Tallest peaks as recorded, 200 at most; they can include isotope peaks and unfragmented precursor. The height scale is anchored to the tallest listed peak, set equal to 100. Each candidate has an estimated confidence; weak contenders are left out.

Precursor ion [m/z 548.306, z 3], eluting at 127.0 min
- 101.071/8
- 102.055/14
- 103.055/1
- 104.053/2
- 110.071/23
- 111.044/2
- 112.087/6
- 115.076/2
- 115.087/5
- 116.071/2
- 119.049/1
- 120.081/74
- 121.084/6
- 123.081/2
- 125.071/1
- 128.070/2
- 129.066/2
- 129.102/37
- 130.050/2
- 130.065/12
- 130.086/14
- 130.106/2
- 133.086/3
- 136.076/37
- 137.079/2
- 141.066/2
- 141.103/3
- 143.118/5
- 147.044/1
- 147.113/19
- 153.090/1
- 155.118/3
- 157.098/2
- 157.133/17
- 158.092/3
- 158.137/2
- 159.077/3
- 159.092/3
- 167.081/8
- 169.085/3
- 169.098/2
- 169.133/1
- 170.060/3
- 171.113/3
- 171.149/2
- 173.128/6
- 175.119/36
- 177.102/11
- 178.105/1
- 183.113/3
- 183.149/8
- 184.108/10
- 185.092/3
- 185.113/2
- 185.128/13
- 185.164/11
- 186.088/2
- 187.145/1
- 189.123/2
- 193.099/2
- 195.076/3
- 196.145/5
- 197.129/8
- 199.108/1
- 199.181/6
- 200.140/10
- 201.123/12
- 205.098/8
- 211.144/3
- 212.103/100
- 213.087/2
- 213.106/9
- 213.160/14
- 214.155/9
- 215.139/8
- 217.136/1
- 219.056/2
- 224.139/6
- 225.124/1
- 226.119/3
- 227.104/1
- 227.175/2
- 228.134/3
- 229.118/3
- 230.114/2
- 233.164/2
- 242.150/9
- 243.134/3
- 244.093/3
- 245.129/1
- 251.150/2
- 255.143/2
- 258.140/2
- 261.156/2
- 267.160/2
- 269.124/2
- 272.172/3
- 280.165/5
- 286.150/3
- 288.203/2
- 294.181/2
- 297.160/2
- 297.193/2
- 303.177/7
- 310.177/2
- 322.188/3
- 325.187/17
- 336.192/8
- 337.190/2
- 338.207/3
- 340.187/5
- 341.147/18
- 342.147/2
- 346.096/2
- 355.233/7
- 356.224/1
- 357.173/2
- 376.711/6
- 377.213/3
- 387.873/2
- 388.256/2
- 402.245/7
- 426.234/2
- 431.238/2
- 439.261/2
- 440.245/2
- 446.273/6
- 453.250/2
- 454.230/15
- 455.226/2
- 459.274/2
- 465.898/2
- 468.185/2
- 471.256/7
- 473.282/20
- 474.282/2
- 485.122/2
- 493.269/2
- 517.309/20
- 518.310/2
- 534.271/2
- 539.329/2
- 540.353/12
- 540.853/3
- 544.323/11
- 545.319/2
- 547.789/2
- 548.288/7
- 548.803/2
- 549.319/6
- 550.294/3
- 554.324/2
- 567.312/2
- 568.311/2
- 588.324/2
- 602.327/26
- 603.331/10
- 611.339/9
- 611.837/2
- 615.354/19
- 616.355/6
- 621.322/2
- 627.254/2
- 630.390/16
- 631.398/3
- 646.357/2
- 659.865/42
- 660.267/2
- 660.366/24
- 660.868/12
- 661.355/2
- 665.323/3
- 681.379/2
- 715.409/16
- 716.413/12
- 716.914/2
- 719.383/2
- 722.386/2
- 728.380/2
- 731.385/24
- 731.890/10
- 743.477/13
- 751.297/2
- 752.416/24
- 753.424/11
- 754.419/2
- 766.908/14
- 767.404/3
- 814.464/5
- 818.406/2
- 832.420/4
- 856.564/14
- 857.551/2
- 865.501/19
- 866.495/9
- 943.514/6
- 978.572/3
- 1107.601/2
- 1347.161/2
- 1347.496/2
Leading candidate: PNIPNEIIHALQAGR
Posterior probability: 99%
PTMs: none
Intensity explained: 37%
Bond coverage: 11 of 14
Protein: Heterogeneous nuclear ribonucleoprotein M (HNRNPM, P52272)
Position in protein: 187-201
Neutral mass: 1641.896 Da
Residues the ladder does not order: P1-N2, N5-E6, A13-G14
Fragment assignments: 101.07 -> immonium Q | 102.06 -> immonium E | 110.07 -> immonium H | 112.09 -> immonium R-NH3 | 158.09 -> y1-NH3 | 175.12 -> y1 | 184.11 -> a2 | 185.11 -> a2 iso1 | 195.08 -> b2-NH3 | 212.10 -> b2 | 213.11 -> b2 iso1 | 286.15 -> y3-NH3 | 297.19 -> a3 | 303.18 -> y3 | 322.19 -> int IHA | 325.19 -> b3 | 341.15 -> int PNE | 342.15 -> int PNE iso1 | 376.71 -> y7^2 | 377.21 -> y7^2 iso1 | 431.24 -> y4 | 440.25 -> y12^3 | 454.23 -> int IPNE | 544.32 -> y5 | 550.29 -> b10^2 | 567.31 -> int PNEII | 568.31 -> int PNEII iso1 | 602.33 -> y11-H2O^2 | 611.34 -> y11^2 | 611.84 -> y11^2 iso1 | 615.35 -> y6 | 616.36 -> y6 iso1 | 659.87 -> y12^2 | 660.37 -> y12^2 iso1 | 660.87 -> y12^2 iso2 | 665.32 -> b6 | 752.42 -> y7 | 753.42 -> y7 iso1 | 865.50 -> y8

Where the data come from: The material is from Homo sapiens. Sample conditions: strain: primary erythroid progenitor (CFU-E) cells; material: whole cell lysate; clinical group: healthy donor; treatment: unstimulated, growth factor deprived; method: label-free LC-MS/MS, Q Exactive. Fragment ions were generated by HCD.